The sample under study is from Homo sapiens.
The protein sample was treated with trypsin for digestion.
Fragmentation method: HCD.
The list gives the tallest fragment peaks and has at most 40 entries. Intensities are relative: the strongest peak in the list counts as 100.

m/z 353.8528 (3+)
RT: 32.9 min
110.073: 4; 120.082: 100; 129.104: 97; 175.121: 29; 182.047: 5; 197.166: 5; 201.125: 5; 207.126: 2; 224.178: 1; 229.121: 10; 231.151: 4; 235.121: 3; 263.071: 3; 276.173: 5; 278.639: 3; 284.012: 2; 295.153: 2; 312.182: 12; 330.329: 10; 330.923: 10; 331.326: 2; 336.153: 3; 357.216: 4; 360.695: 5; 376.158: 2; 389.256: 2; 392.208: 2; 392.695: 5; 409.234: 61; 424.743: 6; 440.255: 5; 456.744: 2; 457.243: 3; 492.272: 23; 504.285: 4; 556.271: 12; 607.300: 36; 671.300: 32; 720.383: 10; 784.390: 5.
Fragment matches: 175.121 [y1], 312.182 [y2], 409.234 [y3], 556.271 [y4], 278.639 [y4 2+], 671.300 [y5], 336.153 [y5 2+], 784.390 [y6], 392.695 [y6 2+], 456.744 [y7 2+], 276.173 [b2], 389.256 [b3], 504.285 [b4], 295.153 [y2-NH3], 392.208 [y3-NH3], 492.272 [y4-CH4SO], 607.300 [y5-CH4SO], 720.383 [y6-CH4SO], 360.695 [y6-CH4SO 2+], 424.743 [y7-CH4SO 2+], 201.125 [int ID-CO], 207.126 [int PH-CO], 229.121 [int ID], 235.121 [int PH], 263.071 [int DM[Oxidation]], 357.216 [int KID], 376.158 [int IDM[Oxidation]], 110.073 [Imm-H], 120.082 [Imm-F]
Candidate peptides:
* FKIDM[Oxidation]PHR [near certain, 99%]
Theoretical neutral mass: 1058.5331 Da
Precursor mass error: +3.2 ppm
Share of listed intensity explained: 73%
Bonds covered: 7 of 7
Protein match: Protein kinase C theta type (PRKCQ, Q04759)
Position in protein: 226-233
Organism: Homo sapiens
Measured neutral mass: 1058.537 Da
Order taken from the database: none